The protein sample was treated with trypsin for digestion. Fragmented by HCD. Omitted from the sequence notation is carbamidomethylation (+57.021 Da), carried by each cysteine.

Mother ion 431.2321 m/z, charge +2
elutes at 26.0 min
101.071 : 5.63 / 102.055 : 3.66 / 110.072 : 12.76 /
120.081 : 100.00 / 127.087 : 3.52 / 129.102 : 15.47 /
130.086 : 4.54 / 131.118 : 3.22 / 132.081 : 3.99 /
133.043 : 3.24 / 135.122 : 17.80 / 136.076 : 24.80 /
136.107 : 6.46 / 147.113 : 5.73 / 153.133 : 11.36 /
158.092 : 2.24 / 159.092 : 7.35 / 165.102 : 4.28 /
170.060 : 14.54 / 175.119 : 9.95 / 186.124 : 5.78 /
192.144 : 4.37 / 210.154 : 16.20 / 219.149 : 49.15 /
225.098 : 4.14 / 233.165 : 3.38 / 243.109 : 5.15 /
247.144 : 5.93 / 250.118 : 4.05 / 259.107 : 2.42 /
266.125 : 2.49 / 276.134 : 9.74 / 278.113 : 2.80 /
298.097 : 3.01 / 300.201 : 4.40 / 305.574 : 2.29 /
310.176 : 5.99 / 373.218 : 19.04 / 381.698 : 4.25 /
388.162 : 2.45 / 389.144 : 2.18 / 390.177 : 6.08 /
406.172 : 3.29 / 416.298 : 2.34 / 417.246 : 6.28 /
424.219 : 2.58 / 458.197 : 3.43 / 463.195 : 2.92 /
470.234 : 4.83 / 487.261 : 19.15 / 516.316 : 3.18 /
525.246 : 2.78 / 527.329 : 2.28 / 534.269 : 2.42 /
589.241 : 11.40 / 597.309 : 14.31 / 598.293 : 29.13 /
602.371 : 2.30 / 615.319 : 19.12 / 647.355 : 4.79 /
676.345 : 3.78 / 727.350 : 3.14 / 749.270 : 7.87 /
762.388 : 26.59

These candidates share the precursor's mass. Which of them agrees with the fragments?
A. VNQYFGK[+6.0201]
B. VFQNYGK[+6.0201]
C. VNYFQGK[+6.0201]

B - VFQNYGK[+6.0201]. Matched b and y ion counts: 4 for A, 8 for B and 4 for C.

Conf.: 99%
Fragment annotation: imm. F (120.081) | a2+ (219.149) | y5-NH3+ (598.293) | y6+ (762.388) | imm. Y (136.076) | y4+ (487.261) | y5+ (615.319) | y3+ (373.218) | y1-H2O+ (135.122) | y2+ (210.154) | y1+ (153.133) | internal FQ (276.134) | y1-NH3+ (136.107) | internal FQN (390.177) | b2+ (247.144) | imm. Q (101.071) | internal QN (243.109) | y4-NH3+ (470.234) | y2-H2O+ (192.144) | y6++ (381.698) | internal NY-CO (250.118) | internal QNY (406.172) | internal QNYG (463.195) | internal NY (278.113)